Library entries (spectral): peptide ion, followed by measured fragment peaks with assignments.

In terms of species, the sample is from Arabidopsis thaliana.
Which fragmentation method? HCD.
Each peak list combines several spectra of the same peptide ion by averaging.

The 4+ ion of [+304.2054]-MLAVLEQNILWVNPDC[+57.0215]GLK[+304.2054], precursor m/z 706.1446
101.07; 57 immonium Q
102.05; 70 immonium E
129.07; 74
129.10; 37
130.06; 97
132.08; 64
133.04; 80 immonium C(cam)
139.09; 54
141.10; 204
143.10; 85
147.11; 67
159.09; 557 immonium W
185.09; 87 internal PD-CO
187.09; 76
195.08; 71
200.14; 138 internal NI-CO
201.18; 256
203.18; 147
205.19; 92
212.10; 69 internal NP
213.09; 186 internal PD
215.14; 61 internal LE-CO
218.06; 53 internal C[+57.0215]G
219.19; 167
221.19; 100
223.20; 62
225.10; 62
226.08; 97
228.13; 85 internal NI
240.10; 156 internal EQ-H2O
241.13; 56
243.11; 130 internal QN
243.13; 122 internal LE
258.11; 53 internal EQ
258.16; 135 internal WV-CO
272.17; 108 internal LW-CO
286.15; 58 internal WV
293.08; 66
300.17; 182 internal LW
305.21; 94 tag ion
310.10; 51
310.69; 68
311.17; 53 internal VNP
337.11; 62
354.14; 91
356.19; 56 internal QNI
360.22; 77
373.12; 65 internal PDC[+57.0215]
408.25; 76 a1
436.25; 558 b1
451.31; 514 y1
497.27; 62 y6(2+)
521.34; 77 a2
549.33; 491 b2
564.40; 82 y2
592.38; 79 a3
620.37; 1000 b3
691.44; 69 a4
719.44; 728 b4
781.45; 127 y4
832.52; 230 b5
961.57; 130 b6
993.53; 95 y6
Estimated probability: 0.99

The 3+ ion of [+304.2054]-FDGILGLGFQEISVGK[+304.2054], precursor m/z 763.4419
141.09; 277
145.10; 225
177.10; 446
201.18; 935
203.18; 508
219.19; 483
221.19; 316
451.31; 590 y1
508.34; 687 y2
567.30; 742 b2
624.33; 991 b3
694.43; 378 y4
709.42; 605 a4
737.41; 1000 b4
850.50; 508 b5
907.52; 907 b6
Estimated probability: 0.99